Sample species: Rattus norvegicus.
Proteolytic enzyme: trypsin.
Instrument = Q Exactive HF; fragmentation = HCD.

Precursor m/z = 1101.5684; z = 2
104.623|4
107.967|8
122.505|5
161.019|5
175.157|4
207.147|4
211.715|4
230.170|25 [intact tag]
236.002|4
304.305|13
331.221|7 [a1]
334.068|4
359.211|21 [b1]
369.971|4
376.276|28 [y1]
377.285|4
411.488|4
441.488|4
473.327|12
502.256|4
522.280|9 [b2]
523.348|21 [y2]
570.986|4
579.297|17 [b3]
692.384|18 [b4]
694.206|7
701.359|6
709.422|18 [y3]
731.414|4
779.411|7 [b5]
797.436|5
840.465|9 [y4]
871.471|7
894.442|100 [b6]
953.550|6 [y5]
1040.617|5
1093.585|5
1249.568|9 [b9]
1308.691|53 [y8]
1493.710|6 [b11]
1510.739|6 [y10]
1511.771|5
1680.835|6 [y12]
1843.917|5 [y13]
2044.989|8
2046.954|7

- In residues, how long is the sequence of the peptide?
  The peptide is 14 residues long.

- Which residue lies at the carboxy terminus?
  Lysine, i.e. K.

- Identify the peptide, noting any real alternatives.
  [+229.1629]-EYGISDPEEIMWFK[+229.1629] (confidence 0.99)

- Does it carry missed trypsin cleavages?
  There are none.

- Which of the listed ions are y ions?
  y1, y2, y3, y4, y5, y8, y10, y12 and y13.

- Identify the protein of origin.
  Peroxisomal acyl-coenzyme A oxidase 1 (Acox1, P07872), residues 76 to 89.